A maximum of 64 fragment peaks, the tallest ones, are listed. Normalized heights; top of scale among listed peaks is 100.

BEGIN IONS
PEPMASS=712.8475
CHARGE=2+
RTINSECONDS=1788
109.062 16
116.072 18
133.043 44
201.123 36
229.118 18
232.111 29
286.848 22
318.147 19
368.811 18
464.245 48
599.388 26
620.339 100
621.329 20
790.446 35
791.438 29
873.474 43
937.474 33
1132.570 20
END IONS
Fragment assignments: 464.245 is y4+, 620.339 is y6+ +GV, 790.446 is y7+ +K(ac), 937.474 is y8+ +M(ox), 229.118 is b2+ +VE, 873.474 is y8-CH4SO+, 1132.570 is y10-CH4SO+, 201.123 is a2+, 318.147 is int(M(ox)K(ac)), 133.043 is immonium C(cam)
Match: VEC(cam)VM(ox)K(ac)GVTSTR (0.90)
Mods: carbamidomethylation on C3, oxidation on M5 and acetylation on K6 | Explained intensity: 69% | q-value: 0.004 | Protein match: Fatty acid-binding protein, adipocyte (Fabp4, P04117) | Taxon: Mus musculus | Cleavage: one end was not made by the enzyme | Residues whose order the peaks leave open: V1-E2, C3-V4, G7-V8, T9-R12

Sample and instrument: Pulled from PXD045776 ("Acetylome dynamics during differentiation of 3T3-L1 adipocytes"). Sample species: Mus musculus. Recorded for this sample: strain: 3T3-L1; material: differentiating adipocyte cells; extract: acetyl-lysine peptide immunoaffinity enrichment. Protease for the digest: trypsin. The instrument used was Q Exactive HF.